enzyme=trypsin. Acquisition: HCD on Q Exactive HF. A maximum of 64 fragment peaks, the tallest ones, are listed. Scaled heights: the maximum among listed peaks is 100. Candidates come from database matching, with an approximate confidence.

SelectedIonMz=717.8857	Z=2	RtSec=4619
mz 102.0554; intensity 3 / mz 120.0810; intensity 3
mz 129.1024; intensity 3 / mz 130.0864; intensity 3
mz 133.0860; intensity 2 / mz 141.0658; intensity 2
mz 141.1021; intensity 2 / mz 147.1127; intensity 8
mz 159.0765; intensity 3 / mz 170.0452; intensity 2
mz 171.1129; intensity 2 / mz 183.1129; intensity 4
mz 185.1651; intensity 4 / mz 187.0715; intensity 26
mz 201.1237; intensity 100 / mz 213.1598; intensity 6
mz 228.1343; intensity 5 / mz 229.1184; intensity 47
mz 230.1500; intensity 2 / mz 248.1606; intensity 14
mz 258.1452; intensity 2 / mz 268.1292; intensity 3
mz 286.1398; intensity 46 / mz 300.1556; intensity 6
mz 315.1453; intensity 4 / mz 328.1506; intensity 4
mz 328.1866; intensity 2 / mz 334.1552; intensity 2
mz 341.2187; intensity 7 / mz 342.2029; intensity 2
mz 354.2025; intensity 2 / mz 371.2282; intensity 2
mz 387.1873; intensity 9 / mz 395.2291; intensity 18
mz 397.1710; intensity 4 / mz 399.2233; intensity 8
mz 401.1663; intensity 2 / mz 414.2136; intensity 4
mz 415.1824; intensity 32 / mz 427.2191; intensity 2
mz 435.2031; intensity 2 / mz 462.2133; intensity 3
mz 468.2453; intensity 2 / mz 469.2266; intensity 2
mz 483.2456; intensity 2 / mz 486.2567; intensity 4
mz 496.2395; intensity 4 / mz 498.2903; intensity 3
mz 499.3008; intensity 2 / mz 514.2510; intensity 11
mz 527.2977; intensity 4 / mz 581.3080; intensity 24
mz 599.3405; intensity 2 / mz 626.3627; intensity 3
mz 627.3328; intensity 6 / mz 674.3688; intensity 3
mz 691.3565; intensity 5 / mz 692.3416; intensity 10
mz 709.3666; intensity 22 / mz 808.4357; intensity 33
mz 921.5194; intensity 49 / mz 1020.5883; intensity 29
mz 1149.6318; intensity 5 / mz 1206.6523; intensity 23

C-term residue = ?
That is lysine (K).

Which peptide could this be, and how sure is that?
DLGEVLVQWFTK - 99%

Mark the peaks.
102.0554: imm(E); 120.0810: imm(F); 129.1024: y(1)-H2O; 130.0864: y(1)-NH3; 147.1127: y(1); 159.0765: internal-GE-CO; 171.1129: internal-LG; 185.1651: internal-VL-CO; 187.0715: internal-GE; 201.1237: a(2); 213.1598: internal-VL; 228.1343: internal-VQ; 229.1184: b(2); 230.1500: y(2)-H2O; 248.1606: y(2); 258.1452: a(3); 268.1292: b(3)-H2O; 286.1398: b(3); 300.1556: internal-LGE; 315.1453: internal-QW; 334.1552: internal-WF; 341.2187: internal-LVQ; 342.2029: internal-EVL; 387.1873: a(4); 395.2291: y(3); 397.1710: b(4)-H2O; 399.2233: internal-LGEV; 414.2136: internal-VQW; 415.1824: b(4); 435.2031: internal-WFT; 462.2133: internal-QWF; 486.2567: a(5); 496.2395: b(5)-H2O; 514.2510: b(5); 527.2977: internal-LVQW; 581.3080: y(4); 599.3405: a(6); 627.3328: b(6); 691.3565: y(5)-H2O; 692.3416: y(5)-NH3; 709.3666: y(5); 808.4357: y(6); 921.5194: y(7); 1020.5883: y(8); 1149.6318: y(9); 1206.6523: y(10)

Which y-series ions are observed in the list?
y1, y2, y3, y4, y5, y6, y7, y8, y9 and y10.